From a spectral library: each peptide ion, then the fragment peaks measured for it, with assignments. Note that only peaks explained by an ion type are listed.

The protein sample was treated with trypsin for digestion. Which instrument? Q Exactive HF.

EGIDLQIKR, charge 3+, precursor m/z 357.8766
101.071 <20> Imm-Q
102.055 <9> a1
112.087 <9> Imm-R-NH3
158.092 <26> y1-NH3
159.076 <8> a2
169.059 <27> b2-H2O
175.118 <100> y1
264.168 <31> y4-NH3²⁺
272.680 <13> y4²⁺
303.212 <26> y2
329.222 <44> y5²⁺
386.736 <84> y6²⁺
416.296 <64> y3
527.330 <17> y4-NH3
544.354 <78> y4
657.442 <16> y5
772.466 <26> y6
Certainty: 99%